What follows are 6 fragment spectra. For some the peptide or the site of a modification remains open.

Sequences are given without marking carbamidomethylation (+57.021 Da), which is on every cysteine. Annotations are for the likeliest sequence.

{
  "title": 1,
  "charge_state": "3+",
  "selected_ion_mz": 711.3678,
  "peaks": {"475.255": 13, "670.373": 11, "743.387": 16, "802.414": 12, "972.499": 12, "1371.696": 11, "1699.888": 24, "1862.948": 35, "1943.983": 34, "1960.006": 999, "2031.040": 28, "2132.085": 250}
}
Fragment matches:
ion	m/z
y5	670.373
y12^2	743.387
y13	1699.888
y14	1862.948
y15	1960.006
y16	2031.040
precursor	2132.085
internal-PYK(hib)	475.255
Potential peptides: {"TAPYK(hib)NVNVQNFHISWK": "possible, 40%"}

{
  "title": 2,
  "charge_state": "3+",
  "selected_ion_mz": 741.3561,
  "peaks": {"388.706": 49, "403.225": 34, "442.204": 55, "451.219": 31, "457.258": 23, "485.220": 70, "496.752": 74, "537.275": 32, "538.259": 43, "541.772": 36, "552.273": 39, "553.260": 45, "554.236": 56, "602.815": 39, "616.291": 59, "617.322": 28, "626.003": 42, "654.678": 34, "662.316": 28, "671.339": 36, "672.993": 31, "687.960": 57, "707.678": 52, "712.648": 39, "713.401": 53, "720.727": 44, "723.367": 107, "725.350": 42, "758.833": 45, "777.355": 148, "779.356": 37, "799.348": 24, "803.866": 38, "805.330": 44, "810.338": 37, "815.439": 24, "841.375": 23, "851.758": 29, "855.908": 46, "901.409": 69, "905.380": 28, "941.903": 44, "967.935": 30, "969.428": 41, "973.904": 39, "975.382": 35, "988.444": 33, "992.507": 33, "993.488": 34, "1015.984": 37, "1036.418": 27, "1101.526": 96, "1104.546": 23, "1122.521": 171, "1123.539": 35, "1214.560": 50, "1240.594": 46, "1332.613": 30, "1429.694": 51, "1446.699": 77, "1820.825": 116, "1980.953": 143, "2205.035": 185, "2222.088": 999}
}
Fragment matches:
ion	m/z
y3	403.225
y5	617.322
y6	777.355
y8	1122.521
b5	538.259
b11^2	616.291
b12^2	723.367
b16^2	967.935
y8-NH3^2	553.260
b8-NH3^2	442.204
b9-H2O	969.428
b9-H2O^2	485.220
b10-H2O^2	541.772
b11-NH3	1214.560
b15-H2O^2	901.409
Potential peptides: {"GIHETTFNSIMK(hib)CDVDIR": "possible, 40%"}

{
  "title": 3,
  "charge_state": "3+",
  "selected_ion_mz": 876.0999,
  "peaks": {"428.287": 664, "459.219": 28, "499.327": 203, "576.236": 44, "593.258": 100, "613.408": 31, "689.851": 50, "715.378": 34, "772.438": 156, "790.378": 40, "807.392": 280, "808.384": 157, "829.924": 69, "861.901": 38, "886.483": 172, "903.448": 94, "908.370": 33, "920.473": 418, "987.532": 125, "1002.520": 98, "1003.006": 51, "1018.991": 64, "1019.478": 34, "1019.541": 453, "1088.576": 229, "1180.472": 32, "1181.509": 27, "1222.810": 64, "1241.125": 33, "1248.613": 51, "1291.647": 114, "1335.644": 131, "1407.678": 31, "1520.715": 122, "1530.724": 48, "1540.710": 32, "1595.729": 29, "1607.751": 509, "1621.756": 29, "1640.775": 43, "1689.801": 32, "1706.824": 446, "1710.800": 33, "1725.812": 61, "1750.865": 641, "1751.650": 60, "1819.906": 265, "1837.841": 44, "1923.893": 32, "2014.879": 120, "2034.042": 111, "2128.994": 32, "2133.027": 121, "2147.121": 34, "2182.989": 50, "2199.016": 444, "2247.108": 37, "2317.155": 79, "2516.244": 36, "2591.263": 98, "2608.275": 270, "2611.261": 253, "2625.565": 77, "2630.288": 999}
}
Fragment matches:
ion	m/z
y4	428.287
y5	499.327
y7	772.438
y8	886.483
y9	987.532
y10	1088.576
y11	1248.613
y12	1335.644
y14	1520.715
y15	1607.751
y16	1706.824
y17	1819.906
y18	2034.042
y19	2147.121
b5	593.258
b6	807.392
b7	920.473
b8	1019.541
b11	1291.647
b12^2	689.851
b17	2014.879
b19	2199.016
y16-NH3	1689.801
b5-NH3	576.236
b7-NH3	903.448
b8-NH3	1002.520
b14-H2O	1621.756
b15-H2O^2	861.901
b16-NH3	1837.841
Potential peptides: {"YDNSLK(hib)IVSNASCTTNCLAPLAK": "probable, 90%"}
PTMs: hydroxyisobutyrylation on K6 | Calculated mass: 2625.2778 Da | Intensity explained: 60% | Stretches of unproven order: Y1-S4, N10-A11, P20-K23

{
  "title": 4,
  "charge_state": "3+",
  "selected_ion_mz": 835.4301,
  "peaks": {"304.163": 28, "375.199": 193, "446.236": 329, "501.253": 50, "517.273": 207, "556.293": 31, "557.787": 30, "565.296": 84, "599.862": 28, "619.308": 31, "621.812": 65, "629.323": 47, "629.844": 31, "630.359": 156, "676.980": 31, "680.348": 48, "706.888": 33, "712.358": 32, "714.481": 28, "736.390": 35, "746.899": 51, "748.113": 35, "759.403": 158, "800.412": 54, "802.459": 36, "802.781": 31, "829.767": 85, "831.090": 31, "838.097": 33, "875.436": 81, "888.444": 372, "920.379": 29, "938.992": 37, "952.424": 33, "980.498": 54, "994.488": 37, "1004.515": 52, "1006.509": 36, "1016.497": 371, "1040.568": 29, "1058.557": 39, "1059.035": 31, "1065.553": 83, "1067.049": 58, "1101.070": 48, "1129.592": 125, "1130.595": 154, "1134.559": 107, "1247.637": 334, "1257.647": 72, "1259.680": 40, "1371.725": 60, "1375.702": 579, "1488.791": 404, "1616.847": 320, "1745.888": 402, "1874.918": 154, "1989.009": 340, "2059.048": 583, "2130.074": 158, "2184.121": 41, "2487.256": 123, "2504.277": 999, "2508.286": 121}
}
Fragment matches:
ion	m/z
y2	304.163
y3	375.199
y4	446.236
y5	517.273
y6	630.359
y7	759.403
y8	888.444
y9	1016.497
y10	1129.592
y10^2	565.296
y11	1257.647
y11^2	629.323
b9	1134.559
b10	1247.637
b11	1375.702
b12	1488.791
b13	1616.847
b14	1745.888
b15	1874.918
b17	2059.048
b18	2130.074
b18^2	1065.553
b19^2	1101.070
y10-H2O^2	556.293
b12-NH3^2	736.390
b13-NH3^2	800.412
b19-NH3	2184.121
precursor-NH3^3	829.767
precursor	2504.277
y10 isotope	1130.595
Potential peptides: {"K(hib)LKSMEAEMIQLQEELAAAER": "likely, 70%", "KLK(hib)SMEAEMIQLQEELAAAER": "unlikely, 20%"}
These differ only in where the modification sits.

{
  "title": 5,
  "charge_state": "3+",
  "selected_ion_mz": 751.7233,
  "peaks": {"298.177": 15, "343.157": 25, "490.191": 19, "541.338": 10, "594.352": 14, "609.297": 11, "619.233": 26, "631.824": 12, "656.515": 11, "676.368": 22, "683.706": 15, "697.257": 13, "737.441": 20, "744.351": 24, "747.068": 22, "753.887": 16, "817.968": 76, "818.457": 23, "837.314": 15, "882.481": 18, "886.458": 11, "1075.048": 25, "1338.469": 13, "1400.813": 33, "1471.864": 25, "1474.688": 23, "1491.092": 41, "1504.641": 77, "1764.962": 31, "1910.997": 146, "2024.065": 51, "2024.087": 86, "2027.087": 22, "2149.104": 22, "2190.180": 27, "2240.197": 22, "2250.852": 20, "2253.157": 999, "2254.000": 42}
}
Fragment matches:
ion	m/z
y5	541.338
y12	1400.813
y13	1471.864
y14^2	817.968
y15^2	882.481
y16	1910.997
y17	2024.087
b3	343.157
b4	490.191
b5	619.233
precursor	2253.157
Potential peptides: {"NDLM(ox)EYAK(hib)QHGIPIPVTPK": "unlikely, 35%"}

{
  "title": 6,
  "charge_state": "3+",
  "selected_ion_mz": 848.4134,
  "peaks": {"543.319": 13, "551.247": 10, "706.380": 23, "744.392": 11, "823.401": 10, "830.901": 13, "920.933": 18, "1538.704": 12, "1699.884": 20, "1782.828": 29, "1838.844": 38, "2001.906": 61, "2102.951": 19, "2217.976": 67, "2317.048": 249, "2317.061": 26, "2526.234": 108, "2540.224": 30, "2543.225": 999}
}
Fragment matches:
ion	m/z
y18	1838.844
y19	2001.906
y20	2102.951
y21	2217.976
y22	2317.048
b7-H2O	744.392
precursor	2543.225
Potential peptides: {"IIVDTYGGWGAHGGGAFSGK(hib)DYTK": "unlikely, 35%"}

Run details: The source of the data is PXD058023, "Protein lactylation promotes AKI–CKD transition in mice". The material is from Mus musculus. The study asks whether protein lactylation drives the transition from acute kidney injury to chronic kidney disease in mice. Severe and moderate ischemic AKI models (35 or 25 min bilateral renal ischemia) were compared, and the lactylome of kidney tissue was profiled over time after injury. Digestion protease: trypsin. The instrument was timsTOF Pro. The peak lists were processed by MaxQuant, which moves fragments of known charge to their 1+ m/z.